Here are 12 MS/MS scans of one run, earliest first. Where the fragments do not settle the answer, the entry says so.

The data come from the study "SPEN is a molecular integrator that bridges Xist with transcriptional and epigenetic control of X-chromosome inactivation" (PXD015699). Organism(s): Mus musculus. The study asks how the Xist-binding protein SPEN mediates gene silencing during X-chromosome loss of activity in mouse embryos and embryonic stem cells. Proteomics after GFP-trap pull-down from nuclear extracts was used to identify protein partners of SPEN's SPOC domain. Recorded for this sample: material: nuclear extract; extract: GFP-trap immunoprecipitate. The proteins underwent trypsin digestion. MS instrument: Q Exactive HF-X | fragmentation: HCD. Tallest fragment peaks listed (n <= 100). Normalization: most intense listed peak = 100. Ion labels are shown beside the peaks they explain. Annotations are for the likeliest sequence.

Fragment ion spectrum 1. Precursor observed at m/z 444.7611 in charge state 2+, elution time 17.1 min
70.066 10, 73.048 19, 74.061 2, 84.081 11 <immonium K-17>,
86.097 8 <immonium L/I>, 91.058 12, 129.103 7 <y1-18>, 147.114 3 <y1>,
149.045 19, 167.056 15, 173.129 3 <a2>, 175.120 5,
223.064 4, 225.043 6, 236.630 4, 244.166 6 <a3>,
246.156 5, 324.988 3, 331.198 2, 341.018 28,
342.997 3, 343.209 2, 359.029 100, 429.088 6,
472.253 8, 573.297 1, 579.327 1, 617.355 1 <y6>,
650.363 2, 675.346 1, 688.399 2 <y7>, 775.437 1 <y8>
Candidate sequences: {"LSAAAEAKK": "fairly confident, 90%"}
Cleavages seen: 4 of 8
Species: Mus musculus
Precursor neutral mass: 887.508 Da

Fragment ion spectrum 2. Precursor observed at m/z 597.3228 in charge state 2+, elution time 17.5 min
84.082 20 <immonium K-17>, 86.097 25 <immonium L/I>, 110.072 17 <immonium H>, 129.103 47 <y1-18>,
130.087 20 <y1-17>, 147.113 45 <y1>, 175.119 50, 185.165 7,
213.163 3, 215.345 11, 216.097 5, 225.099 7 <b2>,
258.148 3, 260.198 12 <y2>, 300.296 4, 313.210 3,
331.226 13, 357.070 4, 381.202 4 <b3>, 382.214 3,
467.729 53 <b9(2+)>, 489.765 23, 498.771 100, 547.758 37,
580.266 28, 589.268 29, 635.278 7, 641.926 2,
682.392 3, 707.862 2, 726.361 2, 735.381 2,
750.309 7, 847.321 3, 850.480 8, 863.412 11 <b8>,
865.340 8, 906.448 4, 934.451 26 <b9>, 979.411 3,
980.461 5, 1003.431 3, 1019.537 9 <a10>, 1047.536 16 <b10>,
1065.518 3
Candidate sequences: {"HSRPQGAEAIK": "confident, 98%"}
Cleavages seen: 5 of 10
Species: Mus musculus
Precursor neutral mass: 1192.631 Da

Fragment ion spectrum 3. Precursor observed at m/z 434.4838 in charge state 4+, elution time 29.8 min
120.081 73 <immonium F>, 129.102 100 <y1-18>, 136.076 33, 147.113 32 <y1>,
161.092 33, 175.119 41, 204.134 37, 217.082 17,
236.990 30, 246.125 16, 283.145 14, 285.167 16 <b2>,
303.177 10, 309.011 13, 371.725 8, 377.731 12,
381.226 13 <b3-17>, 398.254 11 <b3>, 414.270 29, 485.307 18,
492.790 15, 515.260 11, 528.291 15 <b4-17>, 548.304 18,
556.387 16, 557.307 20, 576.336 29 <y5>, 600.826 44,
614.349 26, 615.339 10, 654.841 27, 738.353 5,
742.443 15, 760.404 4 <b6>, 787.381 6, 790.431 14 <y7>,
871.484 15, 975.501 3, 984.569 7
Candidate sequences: {"QRLFSQGQDVSDKVK": "fairly confident, 90%"}
Cleavages seen: 6 of 14
Species: Mus musculus
Precursor neutral mass: 1733.906 Da

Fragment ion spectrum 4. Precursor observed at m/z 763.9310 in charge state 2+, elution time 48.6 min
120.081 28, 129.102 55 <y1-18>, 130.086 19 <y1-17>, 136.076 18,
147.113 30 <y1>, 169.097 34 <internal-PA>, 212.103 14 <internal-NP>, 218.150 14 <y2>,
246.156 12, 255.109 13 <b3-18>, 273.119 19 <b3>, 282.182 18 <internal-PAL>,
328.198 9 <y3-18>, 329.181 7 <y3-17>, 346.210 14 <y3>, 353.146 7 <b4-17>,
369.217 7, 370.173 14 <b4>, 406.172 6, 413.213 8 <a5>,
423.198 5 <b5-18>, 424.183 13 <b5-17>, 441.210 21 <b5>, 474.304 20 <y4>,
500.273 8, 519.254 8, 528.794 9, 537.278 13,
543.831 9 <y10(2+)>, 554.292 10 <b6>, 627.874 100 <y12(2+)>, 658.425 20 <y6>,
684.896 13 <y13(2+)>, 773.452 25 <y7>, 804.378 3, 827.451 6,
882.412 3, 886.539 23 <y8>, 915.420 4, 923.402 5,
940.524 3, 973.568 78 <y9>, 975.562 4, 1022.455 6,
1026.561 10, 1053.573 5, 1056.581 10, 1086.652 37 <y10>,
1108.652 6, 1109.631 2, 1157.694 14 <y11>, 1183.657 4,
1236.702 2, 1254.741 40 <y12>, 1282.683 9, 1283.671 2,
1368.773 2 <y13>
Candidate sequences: {"ASNPALSLDALKQAK": "confident, 99%"}
Cleavages seen: 12 of 14
Species: Mus musculus
Precursor neutral mass: 1525.847 Da

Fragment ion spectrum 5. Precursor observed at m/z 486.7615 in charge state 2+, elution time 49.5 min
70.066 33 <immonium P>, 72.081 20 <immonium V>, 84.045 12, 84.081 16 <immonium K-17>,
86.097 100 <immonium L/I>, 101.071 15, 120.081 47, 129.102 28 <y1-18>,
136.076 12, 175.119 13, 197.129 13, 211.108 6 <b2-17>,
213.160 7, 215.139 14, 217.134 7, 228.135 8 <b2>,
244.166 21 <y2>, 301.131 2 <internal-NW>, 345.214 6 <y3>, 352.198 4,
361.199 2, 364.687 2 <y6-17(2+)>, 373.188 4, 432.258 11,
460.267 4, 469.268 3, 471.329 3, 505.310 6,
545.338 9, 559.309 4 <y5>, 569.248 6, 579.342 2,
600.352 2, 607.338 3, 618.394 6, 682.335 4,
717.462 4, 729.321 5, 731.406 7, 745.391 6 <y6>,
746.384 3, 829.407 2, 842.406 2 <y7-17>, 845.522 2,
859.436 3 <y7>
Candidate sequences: {"LNWDVTPK": "confident, 99%"}
Cleavages seen: 5 of 7
Species: Mus musculus
Precursor neutral mass: 971.508 Da

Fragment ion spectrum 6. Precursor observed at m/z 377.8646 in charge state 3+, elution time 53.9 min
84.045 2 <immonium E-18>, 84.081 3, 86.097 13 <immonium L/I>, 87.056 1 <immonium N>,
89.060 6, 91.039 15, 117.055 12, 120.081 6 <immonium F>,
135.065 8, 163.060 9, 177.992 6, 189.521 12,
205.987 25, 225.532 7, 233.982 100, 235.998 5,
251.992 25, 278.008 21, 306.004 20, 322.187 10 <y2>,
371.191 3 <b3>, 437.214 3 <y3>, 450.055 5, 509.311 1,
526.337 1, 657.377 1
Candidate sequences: {"LQEPNLDFR": "fairly confident, 90%"}
Cleavages seen: 3 of 8
Species: Mus musculus
Precursor neutral mass: 1130.572 Da

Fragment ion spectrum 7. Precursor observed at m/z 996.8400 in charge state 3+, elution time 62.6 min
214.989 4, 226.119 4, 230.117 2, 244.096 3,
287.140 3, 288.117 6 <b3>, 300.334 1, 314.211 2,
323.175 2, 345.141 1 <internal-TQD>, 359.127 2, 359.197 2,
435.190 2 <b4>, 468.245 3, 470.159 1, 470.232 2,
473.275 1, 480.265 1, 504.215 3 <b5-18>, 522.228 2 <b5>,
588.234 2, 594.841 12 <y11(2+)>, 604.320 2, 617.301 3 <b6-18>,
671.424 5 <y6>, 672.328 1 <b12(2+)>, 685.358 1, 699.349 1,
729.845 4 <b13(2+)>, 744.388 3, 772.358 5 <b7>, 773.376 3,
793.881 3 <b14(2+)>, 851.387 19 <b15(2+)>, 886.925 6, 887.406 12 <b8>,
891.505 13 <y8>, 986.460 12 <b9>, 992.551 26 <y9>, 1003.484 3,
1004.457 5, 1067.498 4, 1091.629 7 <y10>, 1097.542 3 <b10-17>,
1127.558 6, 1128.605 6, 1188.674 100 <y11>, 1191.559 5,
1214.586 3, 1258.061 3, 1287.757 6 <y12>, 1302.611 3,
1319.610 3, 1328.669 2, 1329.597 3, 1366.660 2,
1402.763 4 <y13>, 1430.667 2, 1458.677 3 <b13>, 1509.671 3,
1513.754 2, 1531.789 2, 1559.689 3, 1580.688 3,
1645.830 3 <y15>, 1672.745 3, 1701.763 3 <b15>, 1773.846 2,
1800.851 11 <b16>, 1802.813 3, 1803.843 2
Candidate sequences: {"SAEFSIHDVKTQDQDVPVTGYGQVVLR": "confident, 99%"}
Cleavages seen: 15 of 26
Precursor neutral mass: 2987.498 Da

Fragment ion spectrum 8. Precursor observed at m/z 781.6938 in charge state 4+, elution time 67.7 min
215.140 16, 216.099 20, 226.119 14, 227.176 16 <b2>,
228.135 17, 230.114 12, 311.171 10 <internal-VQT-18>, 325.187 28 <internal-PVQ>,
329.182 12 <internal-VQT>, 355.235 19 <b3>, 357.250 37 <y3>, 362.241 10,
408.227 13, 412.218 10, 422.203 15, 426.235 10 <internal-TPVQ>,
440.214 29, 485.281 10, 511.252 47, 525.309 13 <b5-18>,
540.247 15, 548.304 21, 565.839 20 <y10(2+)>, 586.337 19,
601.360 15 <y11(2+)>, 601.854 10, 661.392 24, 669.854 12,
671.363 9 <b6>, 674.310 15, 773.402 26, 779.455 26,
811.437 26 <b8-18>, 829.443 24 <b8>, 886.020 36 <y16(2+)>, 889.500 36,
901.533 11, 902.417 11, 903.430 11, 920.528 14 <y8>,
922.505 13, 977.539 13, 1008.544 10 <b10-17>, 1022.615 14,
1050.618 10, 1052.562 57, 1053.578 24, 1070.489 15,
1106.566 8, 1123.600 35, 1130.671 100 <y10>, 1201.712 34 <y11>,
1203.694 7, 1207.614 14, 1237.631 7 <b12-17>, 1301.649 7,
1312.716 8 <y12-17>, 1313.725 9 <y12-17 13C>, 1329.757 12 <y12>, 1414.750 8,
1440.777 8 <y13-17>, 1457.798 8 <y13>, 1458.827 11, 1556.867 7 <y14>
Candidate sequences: {"IIQTSQGTPVQTVTIVQQAPLGQHQLPIK": "fairly confident, 90%"}
Cleavages seen: 12 of 28
Species: Mus musculus
Precursor neutral mass: 3122.746 Da

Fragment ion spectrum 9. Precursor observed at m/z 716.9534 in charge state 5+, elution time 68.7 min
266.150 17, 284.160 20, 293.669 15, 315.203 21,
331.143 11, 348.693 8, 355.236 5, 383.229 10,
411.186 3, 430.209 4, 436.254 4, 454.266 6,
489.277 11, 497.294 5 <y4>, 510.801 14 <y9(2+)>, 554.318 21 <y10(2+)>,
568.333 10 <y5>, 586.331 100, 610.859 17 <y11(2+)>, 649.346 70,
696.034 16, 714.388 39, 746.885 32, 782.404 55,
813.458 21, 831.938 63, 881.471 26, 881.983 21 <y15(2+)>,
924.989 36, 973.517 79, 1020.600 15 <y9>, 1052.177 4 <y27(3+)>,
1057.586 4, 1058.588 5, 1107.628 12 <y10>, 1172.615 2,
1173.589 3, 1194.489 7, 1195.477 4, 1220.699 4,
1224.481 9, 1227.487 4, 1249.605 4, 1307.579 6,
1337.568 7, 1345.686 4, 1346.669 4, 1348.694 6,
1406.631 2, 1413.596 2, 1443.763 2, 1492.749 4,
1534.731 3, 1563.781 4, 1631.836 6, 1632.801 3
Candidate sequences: {"LEPSPESEAVEKDEDYWEVQISPELLAHGRK": "tentative, 60%", "none of these": "tentative, 40%"}
Precursor neutral mass: 3579.731 Da

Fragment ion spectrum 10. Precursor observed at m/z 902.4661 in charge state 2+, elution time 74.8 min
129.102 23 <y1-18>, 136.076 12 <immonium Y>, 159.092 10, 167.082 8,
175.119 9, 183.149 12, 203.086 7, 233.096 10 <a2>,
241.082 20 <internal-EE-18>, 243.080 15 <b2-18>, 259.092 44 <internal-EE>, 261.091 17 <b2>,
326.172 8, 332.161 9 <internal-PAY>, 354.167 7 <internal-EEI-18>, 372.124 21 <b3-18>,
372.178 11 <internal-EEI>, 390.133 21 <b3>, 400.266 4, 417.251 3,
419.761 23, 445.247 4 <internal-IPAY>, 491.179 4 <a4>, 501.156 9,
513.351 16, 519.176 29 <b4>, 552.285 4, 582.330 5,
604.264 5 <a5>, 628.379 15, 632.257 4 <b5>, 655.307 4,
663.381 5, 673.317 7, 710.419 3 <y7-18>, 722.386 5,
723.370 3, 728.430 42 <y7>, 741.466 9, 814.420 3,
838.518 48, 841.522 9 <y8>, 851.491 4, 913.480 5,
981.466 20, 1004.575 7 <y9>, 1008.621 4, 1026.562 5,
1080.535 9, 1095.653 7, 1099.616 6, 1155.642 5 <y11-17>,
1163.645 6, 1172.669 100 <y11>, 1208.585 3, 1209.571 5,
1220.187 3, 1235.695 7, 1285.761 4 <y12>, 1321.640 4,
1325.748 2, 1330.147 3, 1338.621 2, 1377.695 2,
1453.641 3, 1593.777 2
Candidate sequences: {"EMEEIPAYLPNGTVLK": "fairly confident, 90%"}
Cleavages seen: 7 of 15
Species: Mus musculus
Precursor neutral mass: 1802.918 Da
Probable co-eluting peptide: AEKENTPSEANLQEEEVRTLFVSGLPLDIKPR, 4+, precursor 903.22. Ions: y1 175.119, y3 400.266, y4 513.351, y5 628.379, b6 673.317, y6 741.466, y7 838.518, y9 1008.621, y10 1095.653

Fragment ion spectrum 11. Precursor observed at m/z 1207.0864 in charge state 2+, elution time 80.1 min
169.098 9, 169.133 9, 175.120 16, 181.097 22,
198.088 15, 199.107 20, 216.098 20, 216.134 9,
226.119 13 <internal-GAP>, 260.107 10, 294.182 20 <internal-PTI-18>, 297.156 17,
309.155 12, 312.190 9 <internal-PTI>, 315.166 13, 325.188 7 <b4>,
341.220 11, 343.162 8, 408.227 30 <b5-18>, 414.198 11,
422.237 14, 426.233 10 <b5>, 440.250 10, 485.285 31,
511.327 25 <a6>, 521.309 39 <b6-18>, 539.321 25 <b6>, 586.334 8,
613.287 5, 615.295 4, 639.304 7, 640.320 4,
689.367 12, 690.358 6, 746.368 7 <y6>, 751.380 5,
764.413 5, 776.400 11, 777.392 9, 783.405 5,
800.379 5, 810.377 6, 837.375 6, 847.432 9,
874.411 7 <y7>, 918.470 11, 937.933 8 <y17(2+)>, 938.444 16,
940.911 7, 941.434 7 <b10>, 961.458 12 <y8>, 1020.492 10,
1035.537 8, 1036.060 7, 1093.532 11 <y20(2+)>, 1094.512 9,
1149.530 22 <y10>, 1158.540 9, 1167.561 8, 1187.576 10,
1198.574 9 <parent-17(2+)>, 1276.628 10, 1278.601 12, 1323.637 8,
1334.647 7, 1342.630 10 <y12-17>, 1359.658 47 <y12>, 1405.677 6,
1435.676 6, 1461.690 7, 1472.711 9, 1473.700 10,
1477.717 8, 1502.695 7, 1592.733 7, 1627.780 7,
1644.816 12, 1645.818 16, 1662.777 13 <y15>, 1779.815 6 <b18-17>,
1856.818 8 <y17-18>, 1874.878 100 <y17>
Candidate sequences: {"VGAPTIPDSCLPLGMSQEDNQLK": "confident, 99%"}
Cleavages seen: 11 of 22
Species: Mus musculus
Precursor neutral mass: 2412.158 Da

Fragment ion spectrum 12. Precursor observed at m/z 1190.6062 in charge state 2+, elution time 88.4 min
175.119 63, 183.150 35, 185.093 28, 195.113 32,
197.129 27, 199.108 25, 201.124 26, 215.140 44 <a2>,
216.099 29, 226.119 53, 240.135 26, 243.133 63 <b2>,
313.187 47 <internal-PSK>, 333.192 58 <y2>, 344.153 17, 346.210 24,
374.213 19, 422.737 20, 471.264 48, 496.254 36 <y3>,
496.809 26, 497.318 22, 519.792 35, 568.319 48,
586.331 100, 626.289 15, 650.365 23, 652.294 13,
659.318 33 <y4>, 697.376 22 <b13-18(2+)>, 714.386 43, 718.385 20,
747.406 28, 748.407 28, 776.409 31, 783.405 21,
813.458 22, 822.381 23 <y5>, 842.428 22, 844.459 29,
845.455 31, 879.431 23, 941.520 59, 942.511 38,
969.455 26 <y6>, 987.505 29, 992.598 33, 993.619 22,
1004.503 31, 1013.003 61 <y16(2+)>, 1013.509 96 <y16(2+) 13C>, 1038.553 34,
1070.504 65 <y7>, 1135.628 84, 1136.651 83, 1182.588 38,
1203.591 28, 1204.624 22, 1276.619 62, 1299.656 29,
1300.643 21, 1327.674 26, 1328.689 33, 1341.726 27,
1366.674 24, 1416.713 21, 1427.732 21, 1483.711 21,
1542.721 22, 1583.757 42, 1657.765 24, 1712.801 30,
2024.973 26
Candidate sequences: {"ELLPSKETGELITFYYYWK": "confident, 99%"}
Cleavages seen: 8 of 18
Species: Mus musculus
Precursor neutral mass: 2379.198 Da